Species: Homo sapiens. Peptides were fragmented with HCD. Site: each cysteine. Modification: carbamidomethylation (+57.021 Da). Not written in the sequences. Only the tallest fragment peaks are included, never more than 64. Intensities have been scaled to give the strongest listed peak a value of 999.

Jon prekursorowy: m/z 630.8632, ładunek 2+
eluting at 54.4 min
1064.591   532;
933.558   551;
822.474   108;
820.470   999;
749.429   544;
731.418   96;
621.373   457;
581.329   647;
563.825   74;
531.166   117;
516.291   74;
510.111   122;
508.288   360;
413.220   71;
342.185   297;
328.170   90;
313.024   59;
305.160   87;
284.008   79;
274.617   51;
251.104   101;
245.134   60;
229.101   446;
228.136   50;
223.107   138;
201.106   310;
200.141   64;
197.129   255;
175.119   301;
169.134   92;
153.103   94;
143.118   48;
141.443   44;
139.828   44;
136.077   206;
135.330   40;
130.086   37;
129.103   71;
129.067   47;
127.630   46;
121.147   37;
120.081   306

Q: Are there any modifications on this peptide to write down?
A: No modifications to list.

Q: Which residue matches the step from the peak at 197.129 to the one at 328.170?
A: The gap is 131.041, which matches methionine (M), residue mass 131.040.

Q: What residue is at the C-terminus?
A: Arginine (R)

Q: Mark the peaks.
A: 175.119 = y1+ +R, 508.288 = y4+ +SVF, 621.373 = y5+ +L, 749.429 = y6+ +Q, 820.470 = y7+ +A, 933.558 = y8+ +L, 1064.591 = y9+ +M, 581.329 = y10++ +P, 197.129 = b2+ +VP, 328.170 = b3+ +M, 305.160 = y2-NH3+, 731.418 = y6-H2O+, 169.134 = a2+, 201.106 = internal PM-CO, 229.101 = internal PM, 245.134 = internal ML, 342.185 = internal PML, 413.220 = internal PMLA, 120.081 = immonium F

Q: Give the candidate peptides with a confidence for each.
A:
1) VPMLAQLSVFR, probability 99%